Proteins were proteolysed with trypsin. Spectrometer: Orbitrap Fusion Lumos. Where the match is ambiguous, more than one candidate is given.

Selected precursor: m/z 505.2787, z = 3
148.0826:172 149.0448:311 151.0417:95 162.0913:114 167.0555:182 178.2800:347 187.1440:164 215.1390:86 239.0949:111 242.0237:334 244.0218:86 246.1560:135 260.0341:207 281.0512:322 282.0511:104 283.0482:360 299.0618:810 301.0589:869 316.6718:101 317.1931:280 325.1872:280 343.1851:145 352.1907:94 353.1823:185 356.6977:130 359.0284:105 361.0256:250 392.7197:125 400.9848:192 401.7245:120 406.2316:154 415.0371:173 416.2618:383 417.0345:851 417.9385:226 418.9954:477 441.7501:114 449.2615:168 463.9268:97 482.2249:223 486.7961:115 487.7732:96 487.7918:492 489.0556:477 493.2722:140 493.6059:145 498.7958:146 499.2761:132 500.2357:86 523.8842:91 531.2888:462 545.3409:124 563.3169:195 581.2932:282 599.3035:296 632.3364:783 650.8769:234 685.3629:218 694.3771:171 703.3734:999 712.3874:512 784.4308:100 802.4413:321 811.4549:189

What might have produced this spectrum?
EGAIEVLVATDVAAR (prob. 99%)

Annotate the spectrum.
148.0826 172 ?
149.0448 311 ?
151.0417 95 ?
162.0913 114 ?
167.0555 182 ?
178.2800 347 ?
187.1440 164 ?
215.1390 86 ?
239.0949 111 ?
242.0237 334 ?
244.0218 86 ?
246.1560 135 y2
260.0341 207 ?
281.0512 322 ?
282.0511 104 ?
283.0482 360 ?
299.0618 810 ?
301.0589 869 ?
316.6718 101 y6^2
317.1931 280 y3
325.1872 280 ?
343.1851 145 y7-H2O^2
352.1907 94 y7^2
353.1823 185 b4-H2O
356.6977 130 ?
359.0284 105 ?
361.0256 250 ?
392.7197 125 y8-H2O^2
400.9848 192 ?
401.7245 120 y8^2
406.2316 154 ?
415.0371 173 ?
416.2618 383 y4
417.0345 851 ?
417.9385 226 ?
418.9954 477 ?
441.7501 114 ?
449.2615 168 y9-H2O^2
463.9268 97 ?
482.2249 223 b5-H2O
486.7961 115 ?
487.7732 96 ?
487.7918 492 ?
489.0556 477 ?
493.2722 140 ?
493.6059 145 ?
498.7958 146 y10-H2O^2
499.2761 132 parent-H2O^3
500.2357 86 b5
523.8842 91 ?
531.2888 462 y5
545.3409 124 ?
563.3169 195 y11-H2O^2
581.2932 282 b6-H2O
599.3035 296 b6
632.3364 783 y6
650.8769 234 ?
685.3629 218 y7-H2O
694.3771 171 b7-H2O
703.3734 999 y7
712.3874 512 b7
784.4308 100 y8-H2O
802.4413 321 y8
811.4549 189 b8